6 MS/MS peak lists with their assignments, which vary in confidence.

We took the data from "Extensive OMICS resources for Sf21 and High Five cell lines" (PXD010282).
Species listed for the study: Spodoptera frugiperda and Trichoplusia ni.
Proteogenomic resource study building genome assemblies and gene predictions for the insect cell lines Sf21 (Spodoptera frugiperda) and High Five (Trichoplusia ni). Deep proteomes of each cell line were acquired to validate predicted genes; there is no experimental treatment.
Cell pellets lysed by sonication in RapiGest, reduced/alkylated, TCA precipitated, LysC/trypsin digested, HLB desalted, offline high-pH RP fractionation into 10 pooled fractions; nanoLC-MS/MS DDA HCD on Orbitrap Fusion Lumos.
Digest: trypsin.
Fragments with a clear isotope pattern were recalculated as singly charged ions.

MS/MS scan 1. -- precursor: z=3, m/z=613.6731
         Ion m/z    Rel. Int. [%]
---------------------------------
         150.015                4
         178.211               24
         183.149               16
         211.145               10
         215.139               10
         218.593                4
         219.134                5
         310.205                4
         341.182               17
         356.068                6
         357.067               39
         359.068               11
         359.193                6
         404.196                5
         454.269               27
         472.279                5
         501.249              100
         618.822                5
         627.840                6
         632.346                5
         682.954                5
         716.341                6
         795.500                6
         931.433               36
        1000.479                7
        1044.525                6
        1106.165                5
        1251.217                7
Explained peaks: 404.196 y3 +PC[Carbamidomethyl]K | 501.249 y4 +P | 716.341 y6 +SQ | 931.433 y8 +SQ | 1044.525 y9 +L | 627.840 y11(2+) +PL | 359.193 b4 | 472.279 b5 +I | 795.500 b8 +IPL | 618.822 y11-H2O(2+) | 341.182 b4-H2O | 454.269 b5-H2O | 183.149 int. IP-CO | 211.145 int. IP | 215.139 int. IT
Ranking: {"SGITIIPLLSQSQPPC[Carbamidomethyl]K": "confident"}
Molecular formula: C81H139N21O25S | Calculated mass: 1837.9972 Da | Intensity explained: 67%

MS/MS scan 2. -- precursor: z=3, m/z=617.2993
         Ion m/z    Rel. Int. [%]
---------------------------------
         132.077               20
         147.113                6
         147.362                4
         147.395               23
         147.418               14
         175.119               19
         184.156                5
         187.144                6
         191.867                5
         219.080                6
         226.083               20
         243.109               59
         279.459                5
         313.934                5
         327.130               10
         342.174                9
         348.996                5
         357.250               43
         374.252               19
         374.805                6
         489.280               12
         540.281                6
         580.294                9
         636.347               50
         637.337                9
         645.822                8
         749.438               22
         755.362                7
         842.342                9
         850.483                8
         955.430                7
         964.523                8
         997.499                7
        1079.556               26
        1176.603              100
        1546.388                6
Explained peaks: 175.119 y1 +R | 374.252 y3 +AK | 489.280 y4 +D | 636.347 y5 +F | 749.438 y6 +I | 850.483 y7 +T | 964.523 y8 +N | 1079.556 y9 +N[Deamidated] | 540.281 y9(2+) | 1176.603 y10 +P | 645.822 y11(2+) +N | 243.109 b2 +NQ | 342.174 b3 +V | 580.294 y10-NH3(2+) | 226.083 b2-NH3 | 219.080 int. AM[Oxidation] | 327.130 int. NPN[Deamidated]
Ranking: {"NQVAM[Oxidation]NPN[Deamidated]NTIFDAKR": "fairly confident", "NQVAM[Oxidation]NPNN[Deamidated]TIFDAKR": "doubtful"}
Positional isomers that this scan does not fully resolve.
Molecular formula: C77H124N24O27S | Calculated mass: 1848.8788 Da | Intensity explained: 67%

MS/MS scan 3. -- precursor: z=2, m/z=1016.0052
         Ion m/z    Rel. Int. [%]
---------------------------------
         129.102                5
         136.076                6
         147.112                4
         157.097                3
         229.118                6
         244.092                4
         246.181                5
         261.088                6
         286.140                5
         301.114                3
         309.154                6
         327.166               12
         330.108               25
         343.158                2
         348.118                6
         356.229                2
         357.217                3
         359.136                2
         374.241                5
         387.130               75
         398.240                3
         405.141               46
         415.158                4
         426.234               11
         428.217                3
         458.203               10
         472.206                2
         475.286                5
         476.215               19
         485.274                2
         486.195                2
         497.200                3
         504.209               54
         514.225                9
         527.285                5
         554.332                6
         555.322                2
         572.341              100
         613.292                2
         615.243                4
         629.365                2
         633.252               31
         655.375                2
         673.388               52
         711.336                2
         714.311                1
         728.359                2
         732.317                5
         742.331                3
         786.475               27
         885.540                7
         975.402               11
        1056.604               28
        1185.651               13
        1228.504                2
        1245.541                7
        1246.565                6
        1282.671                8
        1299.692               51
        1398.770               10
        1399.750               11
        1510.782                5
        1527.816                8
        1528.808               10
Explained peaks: 147.112 y1 +K | 246.181 y2 +V | 374.241 y3 +Q | 475.286 y4 +T | 572.341 y5 +P | 673.388 y6 +T | 786.475 y7 +L | 885.540 y8 +V | 1056.604 y10 +GN | 1185.651 y11 +E | 1299.692 y12 +N | 1398.770 y13 +V | 1527.816 y14 +E | 261.088 b2 +YN[Ammonia-loss] | 348.118 b3 +S | 405.141 b4 +G | 504.209 b5 +V | 633.252 b6 +E | 732.317 b7 +V | 975.402 b9 +NE | 1245.541 b12 +GNV | 129.102 y1-H2O | 356.229 y3-H2O | 357.217 y3-NH3 | 554.332 y5-H2O | 555.322 y5-NH3 | 655.375 y6-H2O | 1282.671 y12-NH3 | 1510.782 y14-NH3 | 330.108 b3-H2O | 387.130 b4-H2O | 486.195 b5-H2O | 615.243 b6-H2O | 714.311 b7-H2O | 1228.504 b12-NH3 | 476.215 a5 | 157.097 int. GV | 229.118 int. VE | 244.092 int. NE | 286.140 int. GVE | 301.114 int. NEG | 309.154 int. PTQ-H2O | 327.166 int. PTQ | 415.158 int. NEGN | 426.234 int. PTQV | 428.217 int. TPTQ | 472.206 int. EVNE | 136.076 imm(Y) | 1528.808 y14+i
Ranking: {"YN[Ammonia-loss]SGVEVNEGNVLTPTQVK": "leaning"}

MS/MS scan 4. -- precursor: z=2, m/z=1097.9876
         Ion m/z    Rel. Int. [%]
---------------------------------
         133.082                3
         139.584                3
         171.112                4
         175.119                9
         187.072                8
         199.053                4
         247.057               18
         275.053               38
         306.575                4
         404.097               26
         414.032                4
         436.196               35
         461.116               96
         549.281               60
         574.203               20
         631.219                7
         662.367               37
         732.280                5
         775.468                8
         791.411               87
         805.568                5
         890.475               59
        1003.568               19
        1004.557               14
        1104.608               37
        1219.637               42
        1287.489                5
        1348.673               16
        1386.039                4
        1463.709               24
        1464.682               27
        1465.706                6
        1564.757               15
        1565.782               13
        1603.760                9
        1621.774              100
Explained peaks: 175.119 y1 +R | 436.196 y3 +C[Carbamidomethyl]T | 549.281 y4 +L | 662.367 y5 +I | 791.411 y6 +E | 890.475 y7 +V | 1003.568 y8 +L | 1104.608 y9 +T | 1219.637 y10 +D | 1348.673 y11 +E | 1463.709 y12 +D | 1564.757 y13 +T | 1621.774 y14 +G | 275.053 b2 +C[Pyro-carbamidomethyl]M | 404.097 b3 +E | 461.116 b4 +G | 574.203 b5 +L | 631.219 b6 +G | 732.280 b7 +T | 1603.760 y14-H2O | 1287.489 b12-H2O | 247.057 a2 | 171.112 int. GL | 187.072 int. EG
Ranking: {"C[Pyro-carbamidomethyl]MEGLGTDEDTLVEILC[Carbamidomethyl]TR": "leaning"}

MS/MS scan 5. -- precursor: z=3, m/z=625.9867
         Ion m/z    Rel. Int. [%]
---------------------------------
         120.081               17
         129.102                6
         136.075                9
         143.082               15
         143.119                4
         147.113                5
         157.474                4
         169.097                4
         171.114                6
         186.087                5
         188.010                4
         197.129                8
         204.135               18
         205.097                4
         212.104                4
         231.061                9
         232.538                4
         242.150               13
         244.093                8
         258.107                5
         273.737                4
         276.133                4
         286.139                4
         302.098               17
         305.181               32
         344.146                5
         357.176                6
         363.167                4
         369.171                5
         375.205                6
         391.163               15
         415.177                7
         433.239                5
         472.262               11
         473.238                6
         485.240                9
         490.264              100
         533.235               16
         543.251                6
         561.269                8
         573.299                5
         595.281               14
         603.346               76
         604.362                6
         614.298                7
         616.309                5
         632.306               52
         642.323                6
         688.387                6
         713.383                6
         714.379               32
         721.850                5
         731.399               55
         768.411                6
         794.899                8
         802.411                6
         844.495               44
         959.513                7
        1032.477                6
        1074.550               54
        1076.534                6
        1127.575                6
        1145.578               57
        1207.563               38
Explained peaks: 147.113 y1 +K | 204.135 y2 +G | 305.181 y3 +T | 433.239 y4 +Q | 490.264 y5 +G | 603.346 y6 +I | 731.399 y7 +Q | 844.495 y8 +L | 959.513 y9 +D | 1074.550 y10 +N[Deamidated] | 1145.578 y11 +A | 573.299 y11(2+) | 143.082 b2 +AA | 242.150 b3 +V | 357.176 b4 +D | 485.240 b6 +AG | 632.306 b7 +F | 802.411 b9 +VA | 1032.477 b11 +N[Deamidated]D | 129.102 y1-H2O | 473.238 y5-NH3 | 713.383 y7-H2O | 714.379 y7-NH3 | 1127.575 y11-H2O | 614.298 b7-H2O | 143.119 int. AV-CO | 171.114 int. AV | 186.087 int. GQ | 205.097 int. GF | 231.061 int. N[Deamidated]D | 244.093 int. DAG | 276.133 int. AGF | 286.139 int. AVD | 302.098 int. AN[Deamidated]D | 344.146 int. N[Deamidated]DL | 375.205 int. AGFV | 391.163 int. DAGF | 120.081 imm(F)
Ranking: {"AAVDAGFVAN[Deamidated]DLQIGQTGK": "confident"}
Molecular formula: C81H130N22O29 | Calculated mass: 1874.9374 Da | Intensity explained: 78%

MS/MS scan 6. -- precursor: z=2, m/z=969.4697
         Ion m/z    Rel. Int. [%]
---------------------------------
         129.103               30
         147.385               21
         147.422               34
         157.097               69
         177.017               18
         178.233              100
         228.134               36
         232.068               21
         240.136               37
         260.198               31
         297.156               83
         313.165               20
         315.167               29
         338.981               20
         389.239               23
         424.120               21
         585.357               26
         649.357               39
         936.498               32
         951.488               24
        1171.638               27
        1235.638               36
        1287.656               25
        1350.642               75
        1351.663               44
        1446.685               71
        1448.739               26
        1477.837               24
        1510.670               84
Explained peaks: 260.198 y2 +KL | 389.239 y3 +E | 649.357 y5 +M[Oxidation]I | 936.498 y8 +SSI | 1235.638 y13 | 1350.642 y14 +N[Deamidated] | 1510.670 y15 +C[Carbamidomethyl] | 157.097 b2 +GV | 228.134 b3 +A | 315.167 b4 +S | 585.357 y5-CH4SO | 1171.638 y13-CH4SO | 1446.685 y15-CH4SO | 297.156 b4-H2O | 129.103 a2
Ranking: {"GVASIC[Carbamidomethyl]N[Deamidated]GGGGASSIM[Oxidation]IEKL": "fairly confident"}
Molecular formula: C79H136N22O30S2 | Calculated mass: 1936.9234 Da | Intensity explained: 61%